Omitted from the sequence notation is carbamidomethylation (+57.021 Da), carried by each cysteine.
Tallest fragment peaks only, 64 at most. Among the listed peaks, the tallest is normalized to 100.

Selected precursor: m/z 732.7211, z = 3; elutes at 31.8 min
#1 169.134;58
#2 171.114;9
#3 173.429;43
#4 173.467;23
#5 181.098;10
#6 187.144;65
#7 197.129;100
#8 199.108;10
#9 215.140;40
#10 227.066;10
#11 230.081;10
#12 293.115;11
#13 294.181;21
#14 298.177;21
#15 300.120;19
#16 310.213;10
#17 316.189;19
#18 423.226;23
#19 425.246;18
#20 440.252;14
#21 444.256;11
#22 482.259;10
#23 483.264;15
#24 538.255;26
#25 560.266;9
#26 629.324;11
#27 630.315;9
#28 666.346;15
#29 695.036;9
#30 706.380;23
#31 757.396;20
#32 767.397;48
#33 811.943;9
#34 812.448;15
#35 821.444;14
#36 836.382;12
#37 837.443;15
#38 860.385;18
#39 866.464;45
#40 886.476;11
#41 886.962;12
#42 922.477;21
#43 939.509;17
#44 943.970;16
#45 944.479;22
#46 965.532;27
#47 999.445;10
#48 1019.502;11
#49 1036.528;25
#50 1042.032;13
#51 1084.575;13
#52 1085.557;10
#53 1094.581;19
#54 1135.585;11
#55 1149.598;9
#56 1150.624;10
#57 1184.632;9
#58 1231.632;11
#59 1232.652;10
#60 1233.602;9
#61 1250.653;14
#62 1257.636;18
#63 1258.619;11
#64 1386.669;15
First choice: [Delta:H(2)C(2)]-IGIDGSKLEYEVVTKDFEK
Match probability: 0.75
Other contenders: none of these - 0.25
Measured neutral mass: 2195.141 Da
Annotated peaks:
#1 169.134;58 (a2)
#2 171.114;9 (internal GI)
#3 173.429;43 (?)
#4 173.467;23 (?)
#5 181.098;10 (?)
#6 187.144;65 (?)
#7 197.129;100 (b2)
#8 199.108;10 (?)
#9 215.140;40 (?)
#10 227.066;10 (?)
#11 230.081;10 (?)
#12 293.115;11 (internal EY)
#13 294.181;21 (?)
#14 298.177;21 (?)
#15 300.120;19 (?)
#16 310.213;10 (b3)
#17 316.189;19 (?)
#18 423.226;23 (y3)
#19 425.246;18 (b4)
#20 440.252;14 (?)
#21 444.256;11 (?)
#22 482.259;10 (b5)
#23 483.264;15 (y8²⁺)
#24 538.255;26 (y4)
#25 560.266;9 (?)
#26 629.324;11 (y10²⁺)
#27 630.315;9 (?)
#28 666.346;15 (y5)
#29 695.036;9 (?)
#30 706.380;23 (b13-H2O²⁺)
#31 757.396;20 (b14-NH3²⁺)
#32 767.397;48 (y6)
#33 811.943;9 (?)
#34 812.448;15 (?)
#35 821.444;14 (b15-NH3²⁺)
#36 836.382;12 (?)
#37 837.443;15 (?)
#38 860.385;18 (?)
#39 866.464;45 (y7)
#40 886.476;11 (y15²⁺)
#41 886.962;12 (?)
#42 922.477;21 (b9-NH3)
#43 939.509;17 (b9)
#44 943.970;16 (y16²⁺)
#45 944.479;22 (y16²⁺ M+1)
#46 965.532;27 (y8)
#47 999.445;10 (?)
#48 1019.502;11 (?)
#49 1036.528;25 (?)
#50 1042.032;13 (?)
#51 1084.575;13 (b10-H2O)
#52 1085.557;10 (b10-NH3)
#53 1094.581;19 (y9)
#54 1135.585;11 (?)
#55 1149.598;9 (?)
#56 1150.624;10 (?)
#57 1184.632;9 (?)
#58 1231.632;11 (b11)
#59 1232.652;10 (?)
#60 1233.602;9 (?)
#61 1250.653;14 (?)
#62 1257.636;18 (y10)
#63 1258.619;11 (?)
#64 1386.669;15 (y11)

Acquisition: This sample is of Fusobacterium nucleatum subsp. nucleatum ATCC 23726 origin. The sample: strain: ATCC 23726. Cleavage enzyme: trypsin. Instrument: Orbitrap Fusion (fragmentation by HCD).